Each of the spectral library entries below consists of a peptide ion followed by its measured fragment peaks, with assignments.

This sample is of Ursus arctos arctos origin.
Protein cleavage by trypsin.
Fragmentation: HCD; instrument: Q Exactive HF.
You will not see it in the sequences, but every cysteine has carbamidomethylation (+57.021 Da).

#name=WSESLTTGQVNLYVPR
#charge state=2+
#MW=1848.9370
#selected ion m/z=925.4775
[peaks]
129.102: I = 7
130.065: I = 14
159.092: I = 37 [W immonium]
175.119: I = 11 [y1]
199.071: I = 4 [internal-SE-H2O]
217.082: I = 7 [internal-SE]
221.129: I = 9
249.123: I = 7
255.145: I = 6 [y2-NH3]
256.109: I = 9 [b2-H2O]
257.092: I = 7
272.172: I = 58 [y2]
274.119: I = 11 [b2]
286.103: I = 9 [internal-SES-H2O]
304.113: I = 9 [internal-SES]
371.240: I = 23 [y3]
385.151: I = 15 [b3-H2O]
399.188: I = 8
403.161: I = 5 [b3]
455.155: I = 6
472.182: I = 8 [b4-H2O]
473.168: I = 6
490.194: I = 6 [b4]
534.304: I = 19 [y4]
575.282: I = 6
647.389: I = 10 [y5]
686.381: I = 4
761.432: I = 29 [y6]
860.500: I = 26 [y7]
988.559: I = 16 [y8]
1045.579: I = 73 [y9]
1146.627: I = 70 [y10]
1203.651: I = 5
1211.654: I = 5
1230.656: I = 5 [y11-NH3]
1247.675: I = 100 [y11]
1360.759: I = 22 [y12]
1447.791: I = 25 [y13]
1576.834: I = 10 [y14]
1663.872: I = 8 [y15]
//
Confidence: 99%

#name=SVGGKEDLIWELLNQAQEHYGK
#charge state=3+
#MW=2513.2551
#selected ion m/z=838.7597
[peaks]
187.107: I = 17 [b2]
204.134: I = 17 [y2]
270.108: I = 7
299.102: I = 9
301.127: I = 7 [internal-HY]
316.129: I = 24 [internal-WE]
367.198: I = 20 [y3]
429.216: I = 9 [internal-IWE]
504.257: I = 27 [y4]
537.751: I = 7 [y9²⁺]
543.285: I = 15 [b10²⁺]
600.297: I = 14
607.806: I = 19 [b11²⁺]
633.299: I = 16 [y5]
673.314: I = 9 [b7]
708.301: I = 8
713.383: I = 27
744.336: I = 10 [y6-NH3]
761.359: I = 16 [y6]
786.399: I = 34 [b8]
832.394: I = 40 [y7]
871.368: I = 7
881.468: I = 9 [b9-H2O]
899.482: I = 100 [b9]
943.429: I = 17 [y8-NH3]
960.453: I = 17 [y8]
1028.509: I = 23
1057.471: I = 16 [y9-NH3]
1074.497: I = 69 [y9]
1085.555: I = 22 [b10]
1101.524: I = 7
1141.597: I = 7
1170.556: I = 9 [y10-NH3]
1187.582: I = 37 [y10]
1214.605: I = 36 [b11]
1300.665: I = 21 [y11]
1327.688: I = 15 [b12]
1412.683: I = 7 [y12-NH3]
1429.707: I = 11 [y12]
1615.785: I = 9 [y13]
//
Confidence: 99%

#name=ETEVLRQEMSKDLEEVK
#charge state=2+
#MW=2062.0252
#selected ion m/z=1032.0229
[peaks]
147.113: I = 13 [y1]
209.914: I = 13
246.182: I = 24 [y2]
357.214: I = 21 [y3-H2O]
360.141: I = 13 [b3]
375.226: I = 19 [y3]
459.210: I = 9 [b4]
504.268: I = 17 [y4]
540.818: I = 10
617.353: I = 38 [y5]
714.842: I = 13 [b12-H2O²⁺]
723.853: I = 27 [b12²⁺]
728.397: I = 19 [b6]
732.383: I = 19 [y6]
844.917: I = 14 [b14²⁺]
852.462: I = 13 [y14²⁺]
856.462: I = 10 [b7]
900.430: I = 13 [b15-H2O²⁺]
909.437: I = 32 [b15²⁺]
944.976: I = 22
949.962: I = 10 [b16-H2O²⁺]
958.973: I = 34 [b16²⁺]
967.497: I = 19 [y16²⁺]
967.982: I = 22
985.502: I = 34 [b8]
1023.019: I = 100 [p-H2O²⁺]
1024.006: I = 12
1079.621: I = 10
1098.529: I = 11 [b9-H2O]
1116.540: I = 45 [b9]
1185.555: I = 12 [b10-H2O]
1203.572: I = 29 [b10]
1220.606: I = 10
1331.661: I = 28 [b11]
1332.644: I = 12
1428.689: I = 11 [b12-H2O]
1446.697: I = 55 [b12]
1559.780: I = 11 [b13]
1688.826: I = 27 [b14]
1817.850: I = 17 [b15]
//
Confidence: 99%

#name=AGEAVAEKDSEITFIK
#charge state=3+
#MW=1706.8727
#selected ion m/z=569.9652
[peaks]
120.081: I = 22 [F immonium]
129.066: I = 28 [b2]
129.102: I = 51 [y1-H2O]
130.086: I = 17 [y1-NH3]
136.076: I = 15
141.066: I = 7
143.118: I = 13 [internal-AV-CO]
147.113: I = 32 [y1]
159.076: I = 7 [internal-GE-CO]
159.092: I = 10
171.113: I = 14 [internal-AV]
173.092: I = 10 [internal-EA-CO]
187.071: I = 23 [internal-GE]
201.087: I = 24 [internal-EA]
209.358: I = 7
240.135: I = 12
258.109: I = 46 [b3]
260.197: I = 16 [y2]
329.145: I = 14 [b4]
407.265: I = 10 [y3]
458.932: I = 11
508.313: I = 17 [y4]
509.246: I = 10
540.801: I = 13 [y9²⁺]
596.277: I = 35
621.396: I = 11 [y5]
625.371: I = 16
636.365: I = 7
639.370: I = 100
640.840: I = 26 [y11²⁺]
690.376: I = 13 [y12²⁺]
709.364: I = 8
725.893: I = 12 [y13²⁺]
806.415: I = 13
818.933: I = 7 [y15²⁺]
837.472: I = 19 [y7]
952.499: I = 35 [y8]
1080.591: I = 17 [y9]
1209.639: I = 9 [y10]
1280.681: I = 12 [y11]
//
Confidence: 99%